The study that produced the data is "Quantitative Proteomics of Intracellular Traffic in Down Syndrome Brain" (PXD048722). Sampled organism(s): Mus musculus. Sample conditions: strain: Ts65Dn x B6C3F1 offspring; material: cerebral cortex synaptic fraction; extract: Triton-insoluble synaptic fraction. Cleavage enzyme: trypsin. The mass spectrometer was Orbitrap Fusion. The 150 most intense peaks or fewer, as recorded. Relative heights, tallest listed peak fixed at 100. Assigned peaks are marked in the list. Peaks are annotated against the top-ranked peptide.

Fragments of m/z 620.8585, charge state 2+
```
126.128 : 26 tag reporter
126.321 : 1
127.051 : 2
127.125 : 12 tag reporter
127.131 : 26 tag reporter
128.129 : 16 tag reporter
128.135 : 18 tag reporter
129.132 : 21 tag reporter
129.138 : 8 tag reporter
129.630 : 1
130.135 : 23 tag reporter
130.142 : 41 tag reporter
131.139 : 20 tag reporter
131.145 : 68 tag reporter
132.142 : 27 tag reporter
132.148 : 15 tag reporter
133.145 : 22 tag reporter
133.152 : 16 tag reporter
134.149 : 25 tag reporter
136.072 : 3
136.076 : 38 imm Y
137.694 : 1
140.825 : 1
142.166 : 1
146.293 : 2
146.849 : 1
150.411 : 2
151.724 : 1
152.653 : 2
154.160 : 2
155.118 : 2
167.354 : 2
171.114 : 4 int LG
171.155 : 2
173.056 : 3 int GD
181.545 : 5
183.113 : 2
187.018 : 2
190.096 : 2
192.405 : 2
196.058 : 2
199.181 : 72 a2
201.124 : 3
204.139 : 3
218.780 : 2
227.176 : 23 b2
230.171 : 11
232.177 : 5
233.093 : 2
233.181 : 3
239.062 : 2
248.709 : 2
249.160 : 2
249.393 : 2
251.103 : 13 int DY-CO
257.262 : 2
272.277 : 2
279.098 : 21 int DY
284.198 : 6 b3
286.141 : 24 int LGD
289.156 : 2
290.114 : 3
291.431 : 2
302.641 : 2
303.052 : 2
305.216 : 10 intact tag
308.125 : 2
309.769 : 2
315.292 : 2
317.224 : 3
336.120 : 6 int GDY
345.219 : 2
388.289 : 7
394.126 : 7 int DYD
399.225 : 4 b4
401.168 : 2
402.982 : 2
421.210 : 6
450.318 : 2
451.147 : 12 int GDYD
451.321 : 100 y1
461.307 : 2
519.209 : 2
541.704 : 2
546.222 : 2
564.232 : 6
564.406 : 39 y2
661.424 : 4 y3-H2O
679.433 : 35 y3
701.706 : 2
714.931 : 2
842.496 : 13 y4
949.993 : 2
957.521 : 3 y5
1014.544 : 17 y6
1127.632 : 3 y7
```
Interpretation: ILGDYDIK[TMTpro]
How sure: very strong
PTMs: a TMTpro tag on K8 | Calculated mass: 1239.7035 Da | Error: -0.9 ppm | Explained intensity: 85% | Cleavages seen: 7 of 7 | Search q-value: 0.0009 | Protein match: Synapsin-2 (Syn2, Q64332) | Taxon: Mus musculus